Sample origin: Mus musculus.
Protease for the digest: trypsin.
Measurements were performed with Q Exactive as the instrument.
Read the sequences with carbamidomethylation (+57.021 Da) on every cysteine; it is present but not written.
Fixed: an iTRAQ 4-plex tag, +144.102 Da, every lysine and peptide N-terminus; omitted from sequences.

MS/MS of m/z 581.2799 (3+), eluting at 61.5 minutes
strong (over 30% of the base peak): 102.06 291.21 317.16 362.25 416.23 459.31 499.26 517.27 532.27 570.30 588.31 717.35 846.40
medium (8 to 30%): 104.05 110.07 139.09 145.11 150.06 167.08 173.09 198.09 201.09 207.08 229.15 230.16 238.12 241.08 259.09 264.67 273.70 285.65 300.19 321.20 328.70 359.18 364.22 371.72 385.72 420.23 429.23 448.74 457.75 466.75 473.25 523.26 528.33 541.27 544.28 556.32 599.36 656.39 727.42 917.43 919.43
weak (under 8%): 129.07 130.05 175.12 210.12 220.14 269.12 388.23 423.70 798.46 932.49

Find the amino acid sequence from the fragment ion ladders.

The 3+ precursor at m/z 581.2799 corresponds to a neutral mass of 1740.818 Da.

y series | from C-terminus | start H2O + H+ (19.018):
y1 291.21: +272.19 = K(+144.10)
y2 362.25: +71.04 = A
y3 459.31: +97.06 = P
What remains between the final y ion and the whole peptide (MH+)? 1282.52 = residues not identified by this step

The b ladder begins at 1.007 (a proton) and is read from the N-terminus:
b2 317.16: +316.15 = a gap, perhaps D + G, after taking off the terminal +144.10
b3 416.23: +99.07 = V
b4 517.27: +101.04 = T
b5 588.31: +71.04 = A
b6 717.35: +129.04 = E
b7 846.40: +129.05 = E
b8 917.43: +71.03 = A

b 917.43 plus y 459.31 differs from the neutral mass plus two protons by 366.09 = residues not identified by this step

These singly charged ions give only part of the sequence: {316.15}VTAEEA{366.09}PAK.

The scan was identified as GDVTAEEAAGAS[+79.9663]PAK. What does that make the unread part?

[+144.1021]-GD accounts for the 316.15 gap (calc. 316.150).
AGAS[+79.9663] accounts for the 366.09 gap (calc. 366.094).
The whole peptide comes to 1740.817 Da, against 1740.818 measured.

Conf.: 0.99
Assigned peaks: 459.31 = y3, 102.06 = E immonium, 291.21 = y1, 717.35 = b6, 588.31 = b5, 499.26 = b4-H2O, 317.16 = b2, 362.25 = y2, 846.40 = b7, 416.23 = b3, 517.27 = b4, 570.30 = b5-H2O, 230.16 = y3^2, 528.33 = y4-H3PO4, 264.67 = y4-H3PO4^2, 656.39 = y6-H3PO4, 727.42 = y7-H3PO4, 300.19 = y5-H3PO4^2, 201.09 = internal-AE, 917.43 = b8, 259.09 = internal-EE, 599.36 = y5-H3PO4, 145.11 = whole tag, 241.08 = internal-EE-H2O, 328.70 = y6-H3PO4^2, 364.22 = y7-H3PO4^2, 173.09 = internal-TA, 798.46 = y8-H3PO4, 129.07 = internal-AG, 388.23 = a3